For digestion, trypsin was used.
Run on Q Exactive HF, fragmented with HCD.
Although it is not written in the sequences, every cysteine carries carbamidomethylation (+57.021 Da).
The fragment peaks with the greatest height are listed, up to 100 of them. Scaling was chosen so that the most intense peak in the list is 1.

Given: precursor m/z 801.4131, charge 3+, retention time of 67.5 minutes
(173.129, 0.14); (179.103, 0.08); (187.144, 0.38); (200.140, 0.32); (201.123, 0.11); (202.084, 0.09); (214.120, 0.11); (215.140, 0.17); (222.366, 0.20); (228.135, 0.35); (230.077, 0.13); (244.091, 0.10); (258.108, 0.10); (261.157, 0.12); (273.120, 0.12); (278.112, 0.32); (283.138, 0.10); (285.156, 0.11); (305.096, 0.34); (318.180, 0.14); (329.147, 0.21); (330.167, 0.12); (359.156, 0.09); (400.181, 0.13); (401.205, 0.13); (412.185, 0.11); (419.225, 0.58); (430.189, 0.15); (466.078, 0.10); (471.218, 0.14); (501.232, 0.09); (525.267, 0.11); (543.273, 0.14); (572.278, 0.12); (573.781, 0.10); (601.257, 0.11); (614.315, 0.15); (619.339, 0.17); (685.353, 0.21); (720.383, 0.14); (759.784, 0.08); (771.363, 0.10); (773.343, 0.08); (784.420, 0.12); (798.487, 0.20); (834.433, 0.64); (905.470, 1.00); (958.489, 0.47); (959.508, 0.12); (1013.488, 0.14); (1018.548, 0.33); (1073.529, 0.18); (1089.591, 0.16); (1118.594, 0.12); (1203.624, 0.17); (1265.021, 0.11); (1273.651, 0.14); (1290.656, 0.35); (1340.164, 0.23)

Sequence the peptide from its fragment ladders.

Charge 3+ and m/z 801.4131 put the neutral mass of the precursor at 2401.217 Da.

y fragments, read from the C-terminus, starting with one water and one proton (19.018):
y2 261.157: +242.139 = a gap, perhaps E + L/I, or K + N
y3 318.180: +57.023 = G
y4 419.225: +101.045 = T
y6 619.339: +200.114 = a gap, perhaps L/I + S, or T + V
y7 720.383: +101.044 = T
y8 834.433: +114.050 = N
y9 905.470: +71.037 = A
y10 1018.548: +113.078 = L/I
y11 1089.591: +71.043 = A
y12 1203.624: +114.033 = N
y13 1290.656: +87.032 = S
Between the last y ion and the whole peptide (MH+): 1111.57 = a stretch that the mass alone does not identify

b series, N-terminal end first, starting from the mass of a proton (1.007):
b2 215.140: +214.133 = a gap, perhaps L/I + T
b3 330.167: +115.027 = D
b4 401.205: +71.038 = A
b6 543.273: +142.068 = perhaps A + A
b7 614.315: +71.042 = A
b8 685.353: +71.038 = A
b9 784.420: +99.067 = V
b11 1013.488: +229.068 = a gap, perhaps D + N

The complement of y 1290.656 lies 99.09 from b 1013.488: V

From these steps alone: [gap 214.133]DA[gap 142.068]AAV[gap 229.068]VSNALANT[gap 200.114]TG[gap 242.139]. Any L could be I.

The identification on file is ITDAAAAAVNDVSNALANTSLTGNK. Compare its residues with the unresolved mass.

The gap of 214.133 is IT, calculated 214.132.
The gap of 142.068 is AA, calculated 142.074.
The gap of 229.068 is ND, calculated 229.070.
The gap of 200.114 is SL, calculated 200.116.
The gap of 242.139 is NK, calculated 242.138.
Whole peptide: calculated 2401.208 Da, measured 2401.217.

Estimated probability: 0.99
What each peak is: [(261.157, "y2"), (318.180, "y3"), (419.225, "y4"), (619.339, "y6"), (720.383, "y7"), (834.433, "y8"), (905.470, "y9"), (1018.548, "y10"), (1089.591, "y11"), (1203.624, "y12"), (1290.656, "y13"), (215.140, "b2"), (330.167, "b3"), (401.205, "b4"), (543.273, "b6"), (614.315, "b7"), (685.353, "b8"), (784.420, "b9"), (1013.488, "b11"), (1273.651, "y13-NH3"), (525.267, "b6-H2O"), (187.144, "a2"), (173.129, "SL-CO internal"), (201.123, "SL internal"), (202.084, "SN internal"), (214.120, "VN internal"), (230.077, "ND internal"), (258.108, "DAA internal"), (273.120, "SNA internal"), (285.156, "AVN internal"), (329.147, "VND internal"), (359.156, "TDAA internal"), (400.181, "AVND internal")]